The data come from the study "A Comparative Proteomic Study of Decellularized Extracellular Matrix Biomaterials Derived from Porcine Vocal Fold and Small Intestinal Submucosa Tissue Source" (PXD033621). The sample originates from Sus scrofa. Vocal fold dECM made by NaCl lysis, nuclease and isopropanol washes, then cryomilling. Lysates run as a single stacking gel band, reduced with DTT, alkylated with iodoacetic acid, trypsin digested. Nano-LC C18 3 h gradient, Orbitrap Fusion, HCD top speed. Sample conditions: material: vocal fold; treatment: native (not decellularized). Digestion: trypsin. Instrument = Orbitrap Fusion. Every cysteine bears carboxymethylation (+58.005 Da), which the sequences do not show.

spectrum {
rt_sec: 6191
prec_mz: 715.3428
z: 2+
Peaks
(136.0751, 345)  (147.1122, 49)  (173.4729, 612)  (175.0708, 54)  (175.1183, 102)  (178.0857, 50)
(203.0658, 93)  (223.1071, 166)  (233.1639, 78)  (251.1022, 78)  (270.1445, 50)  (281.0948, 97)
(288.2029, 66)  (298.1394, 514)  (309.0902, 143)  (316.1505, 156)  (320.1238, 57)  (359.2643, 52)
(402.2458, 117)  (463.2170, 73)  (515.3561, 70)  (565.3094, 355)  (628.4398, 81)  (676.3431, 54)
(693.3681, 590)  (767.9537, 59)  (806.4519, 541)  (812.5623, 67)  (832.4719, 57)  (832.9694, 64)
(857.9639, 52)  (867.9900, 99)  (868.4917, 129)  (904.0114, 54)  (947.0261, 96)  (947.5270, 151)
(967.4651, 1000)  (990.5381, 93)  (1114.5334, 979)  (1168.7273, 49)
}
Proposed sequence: DSIFCIQYNIR
Match confidence: 99%
Competing matches: none in contention
Elemental formula: C63H96N16O20S
Error: +0.2 ppm
Matched intensity: 70%
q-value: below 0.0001
Measured neutral mass: 1428.671 Da
Order taken from the database: D1-S2
Assignments: y(7) = 967.4651, y(8) = 1114.5334, y(5) = 693.3681, y(6) = 806.4519, b(3)-H2O = 298.1394, y(4) = 565.3094, imm(Y) = 136.0751, b(3) = 316.1505, internal-FC = 309.0902, y(3) = 402.2458, y(1) = 175.1183, internal-FC-CO = 281.0948, b(2) = 203.0658, b(4) = 463.2170, y(2) = 288.2029, a(2) = 175.0708, y(5)-NH3 = 676.3431